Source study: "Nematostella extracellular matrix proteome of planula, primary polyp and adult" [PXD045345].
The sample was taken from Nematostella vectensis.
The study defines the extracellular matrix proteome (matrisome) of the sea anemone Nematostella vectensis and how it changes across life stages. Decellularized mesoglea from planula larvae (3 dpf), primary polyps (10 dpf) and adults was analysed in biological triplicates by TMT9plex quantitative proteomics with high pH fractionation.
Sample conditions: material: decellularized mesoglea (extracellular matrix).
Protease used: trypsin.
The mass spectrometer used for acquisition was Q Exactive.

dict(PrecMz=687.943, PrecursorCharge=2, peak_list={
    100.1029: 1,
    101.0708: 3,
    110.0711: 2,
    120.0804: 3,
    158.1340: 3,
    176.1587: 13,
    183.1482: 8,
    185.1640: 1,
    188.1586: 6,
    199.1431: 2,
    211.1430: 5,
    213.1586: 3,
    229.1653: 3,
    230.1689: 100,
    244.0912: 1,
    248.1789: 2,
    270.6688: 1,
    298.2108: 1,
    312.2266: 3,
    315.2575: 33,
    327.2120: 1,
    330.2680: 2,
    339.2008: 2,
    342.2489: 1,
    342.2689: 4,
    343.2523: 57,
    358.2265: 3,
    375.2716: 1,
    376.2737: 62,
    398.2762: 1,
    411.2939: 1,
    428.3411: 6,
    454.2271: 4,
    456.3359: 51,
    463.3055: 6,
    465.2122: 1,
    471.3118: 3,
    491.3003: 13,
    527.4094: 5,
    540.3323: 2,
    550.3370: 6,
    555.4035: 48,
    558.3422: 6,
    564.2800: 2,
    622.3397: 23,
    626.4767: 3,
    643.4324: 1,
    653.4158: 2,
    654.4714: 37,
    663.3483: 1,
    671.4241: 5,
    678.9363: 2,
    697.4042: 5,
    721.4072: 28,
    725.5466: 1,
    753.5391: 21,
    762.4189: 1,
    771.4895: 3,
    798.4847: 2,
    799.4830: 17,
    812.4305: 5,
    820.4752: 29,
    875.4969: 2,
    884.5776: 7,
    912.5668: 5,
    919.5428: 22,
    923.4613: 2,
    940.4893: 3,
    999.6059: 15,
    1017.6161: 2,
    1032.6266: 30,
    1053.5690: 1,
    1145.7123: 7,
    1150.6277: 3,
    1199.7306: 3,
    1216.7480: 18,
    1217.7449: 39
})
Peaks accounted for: 185.1640: internal LV-28, 199.1431: internal VV, 213.1586: internal LV, 230.1689: intact tag, 298.2108: internal VVV, 312.2266: internal LVV, 315.2575: a1, 343.2523: b1, 376.2737: y1, 411.2939: internal LVVV, 428.3411: a2, 456.3359: b2, 491.3003: y2, 527.4094: a3, 555.4035: b3, 622.3397: y3, 626.4767: a4, 654.4714: b4, 678.9363: parent-18(2+), 721.4072: y4, 725.5466: a5, 753.5391: b5, 820.4752: y5, 884.5776: b6, 919.5428: y6, 999.6059: b7, 1032.6266: y7
Suggested sequence: (+229.16)-ILVVVMDK(+229.16)
Match confidence: 99%
Next best: none found
Chemical formula: C58[13C]8H117N11[15N]2O15S
Cleavages seen: 7 of 7
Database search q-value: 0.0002
Protein: VWFA domain-containing protein (NEMVEDRAFT_v1g207953, A7S7E3)
Organism: Nematostella vectensis
Measured neutral mass: 1373.871 Da